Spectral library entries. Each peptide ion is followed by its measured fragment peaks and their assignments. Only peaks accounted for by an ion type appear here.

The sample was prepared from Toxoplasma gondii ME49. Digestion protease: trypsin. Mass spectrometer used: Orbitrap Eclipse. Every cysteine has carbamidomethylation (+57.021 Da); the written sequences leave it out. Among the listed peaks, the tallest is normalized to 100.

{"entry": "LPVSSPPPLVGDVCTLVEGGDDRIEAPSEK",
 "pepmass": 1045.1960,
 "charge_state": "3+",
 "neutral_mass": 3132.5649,
 "mz": [129.101, 147.113, 169.133, 183.149, 197.129, 211.144, 266.150, 270.182, 284.162, 308.195, 310.212, 371.194, 397.246, 405.251, 460.241, 466.267, 468.245, 484.277, 504.320, 531.277, 579.315, 888.517, 929.508, 1074.008, 1074.506, 1123.538, 1159.629, 1228.606, 1268.626, 1273.600, 1277.133, 1316.644, 1325.660, 1402.648, 1412.695, 1501.719, 1974.942],
 "intensity": [9, 10, 21, 22, 15, 49, 16, 15, 18, 9, 23, 12, 10, 13, 30, 22, 11, 9, 15, 14, 13, 10, 17, 12, 19, 14, 10, 35, 16, 33, 85, 9, 100, 29, 10, 21, 10],
 "ann": ["y1-H2O", "y1", "int(PV-CO)", "a2", "int(PV)", "b2", "int(PVS-H2O)", "int(LVG)", "int(PVS)", "int(PPL)", "b3", "int(PVSS)", "b4", "int(PPPL)", "y4", "b5-H2O", "int(PVSSP)", "b5", "int(PPPLV)", "y5", "int(PPLVGD)", "b9", "y8", "y20^2", "y20^2+i", "y21^2", "b12", "y23^2", "y24-NH3^2", "y12", "y24^2", "y25-H2O^2", "y25^2", "y13", "y27^2", "y14", "y18"]}
Certainty: 99%

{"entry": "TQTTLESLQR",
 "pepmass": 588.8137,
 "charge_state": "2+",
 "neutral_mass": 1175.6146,
 "mz": [84.044, 86.096, 175.119, 202.118, 212.102, 213.086, 230.113, 286.150, 303.177, 313.153, 331.162, 416.259, 503.294, 529.286, 579.804, 614.330, 615.304, 632.337, 728.389, 745.422, 828.459, 846.468, 929.503, 947.515, 1058.554],
 "intensity": [3, 4, 6, 3, 4, 2, 31, 3, 3, 3, 4, 3, 20, 5, 4, 3, 3, 29, 5, 25, 3, 43, 3, 100, 6],
 "ann": ["imm(E-H2O)", "imm(L/I)", "y1", "a2", "b2-H2O", "b2-NH3", "b2", "y2-NH3", "y2", "b3-H2O", "b3", "y3", "y4", "y9-H2O^2", "precursor-H2O^2", "y5-H2O", "y5-NH3", "y5", "y6-NH3", "y6", "y7-H2O", "y7", "y8-H2O", "y8", "y9-NH3"]}
Certainty: 99%

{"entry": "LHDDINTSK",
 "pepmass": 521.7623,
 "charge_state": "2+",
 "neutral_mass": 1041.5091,
 "mz": [84.081, 86.096, 110.071, 129.102, 130.086, 147.113, 171.076, 189.087, 216.133, 223.155, 234.146, 251.151, 253.093, 335.193, 366.178, 449.237, 456.217, 465.221, 481.207, 512.758, 513.253, 545.288, 562.324, 566.295, 594.287, 677.348, 708.329, 774.363, 775.356, 792.375, 929.438],
 "intensity": [11, 8, 22, 27, 8, 16, 3, 3, 3, 14, 9, 42, 5, 8, 6, 7, 7, 100, 6, 8, 5, 2, 8, 3, 3, 11, 4, 3, 3, 65, 5],
 "ann": ["imm(K-NH3)", "imm(L/I)", "imm(H)", "y1-H2O", "y1-NH3", "y1", "int(TS-H2O)", "int(TS)", "y2-H2O", "a2", "y2", "b2", "int(HD)", "y3", "b3", "y4", "y8-H2O^2", "y8^2", "b4", "precursor-H2O^2", "precursor-NH3^2", "y5-NH3", "y5", "a5", "b5", "y6", "b6", "y7-H2O", "y7-NH3", "y7", "y8"]}
Certainty: 99%

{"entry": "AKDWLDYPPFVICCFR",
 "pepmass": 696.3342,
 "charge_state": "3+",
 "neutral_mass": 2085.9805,
 "mz": [120.081, 136.075, 159.091, 175.119, 217.134, 245.129, 315.167, 344.195, 378.171, 482.217, 495.239, 549.769, 598.293, 642.250, 729.367, 755.334, 854.404, 864.432, 892.423, 1001.475, 1098.525, 1195.575, 1233.593, 1332.662],
 "intensity": [40, 29, 12, 29, 11, 13, 10, 16, 9, 11, 13, 12, 45, 73, 14, 84, 67, 12, 64, 36, 100, 10, 20, 12],
 "ann": ["imm(F)", "imm(Y)", "imm(W)", "y1", "int(PF-CO)", "int(PF)", "b3", "int(PFV)", "y5^2", "y3", "b8^2", "y8^2", "y9^2", "y4", "b6", "y5", "y6", "a7", "b7", "y7", "y8", "y9", "b10", "b11"]}
Certainty: 99%